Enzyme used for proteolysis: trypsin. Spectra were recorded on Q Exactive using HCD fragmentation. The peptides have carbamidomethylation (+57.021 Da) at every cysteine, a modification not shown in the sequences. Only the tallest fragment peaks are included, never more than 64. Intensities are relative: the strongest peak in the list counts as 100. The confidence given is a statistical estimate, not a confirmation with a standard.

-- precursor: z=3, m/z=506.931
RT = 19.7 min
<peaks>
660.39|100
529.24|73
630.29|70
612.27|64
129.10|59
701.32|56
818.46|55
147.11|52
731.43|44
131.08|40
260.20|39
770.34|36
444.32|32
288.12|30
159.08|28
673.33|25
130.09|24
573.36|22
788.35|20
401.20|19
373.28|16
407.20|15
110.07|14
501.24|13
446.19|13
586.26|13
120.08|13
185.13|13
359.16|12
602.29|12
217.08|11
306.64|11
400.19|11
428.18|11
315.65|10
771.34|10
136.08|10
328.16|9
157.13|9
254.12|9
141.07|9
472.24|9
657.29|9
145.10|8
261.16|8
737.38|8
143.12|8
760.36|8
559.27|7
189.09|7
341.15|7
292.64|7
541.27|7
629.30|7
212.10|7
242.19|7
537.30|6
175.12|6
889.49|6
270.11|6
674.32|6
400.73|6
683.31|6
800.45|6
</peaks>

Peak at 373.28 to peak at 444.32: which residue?
The observed gap, 71.04, agrees with the residue mass of alanine (A), 71.04.

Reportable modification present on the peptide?
No, there is none to report.

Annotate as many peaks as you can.
y1 at 147.11, y2 at 260.20, y3 at 373.28, y4 at 444.32, y5 at 573.36, y6 at 660.39, y7 at 731.43, y8 at 818.46, y9 at 889.49, b3 at 400.19, b4 at 529.24, b5 at 630.29, b5++ at 315.65, b6 at 701.32, b7 at 788.35, y1-H2O at 129.10, y1-NH3 at 130.09, y2-H2O at 242.19, y8-H2O at 800.45, y8-H2O++ at 400.73, b2-NH3 at 254.12, b5-H2O at 612.27, b5-H2O++ at 306.64, b6-H2O at 683.31, b7-H2O at 770.34, a4 at 501.24, a5 at 602.29, a6 at 673.33, a7 at 760.36, internal-AS-CO at 131.08, internal-AS-H2O at 141.07, internal-AI-CO at 157.13, internal-AS at 159.08, internal-AI at 185.13, internal-SE-CO at 189.09, internal-SE at 217.08, internal-ASE-H2O at 270.11, internal-ASE at 288.12, internal-ASEA at 359.16, internal-SEAI at 401.20

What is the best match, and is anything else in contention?
  NREETASASEAILK, high, 99%